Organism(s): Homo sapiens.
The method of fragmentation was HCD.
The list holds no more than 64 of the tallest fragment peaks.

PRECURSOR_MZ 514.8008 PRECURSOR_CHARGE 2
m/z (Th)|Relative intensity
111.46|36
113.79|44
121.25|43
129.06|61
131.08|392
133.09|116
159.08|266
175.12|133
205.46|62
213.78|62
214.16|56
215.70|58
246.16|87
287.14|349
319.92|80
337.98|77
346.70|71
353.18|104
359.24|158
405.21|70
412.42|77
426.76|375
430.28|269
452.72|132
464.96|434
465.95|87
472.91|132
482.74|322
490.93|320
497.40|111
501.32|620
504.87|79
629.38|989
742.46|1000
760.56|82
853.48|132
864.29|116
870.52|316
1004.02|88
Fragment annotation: 175.12 is y1 +R; 246.16 is y2 +A; 359.24 is y3 +L; 430.28 is y4 +A; 501.32 is y5 +A; 629.38 is y6 +Q; 742.46 is y7 +L; 870.52 is y8 +Q; 159.08 is b2 +SA; 287.14 is b3 +Q; 131.08 is a2
Possible identities:
#1 SAQLQAALAR (almost certain, 99%)
Calculated mass: 1027.5774 Da
Matched intensity: 57%
Protein's organism: Homo sapiens
Order not shown by the fragments: S1-A2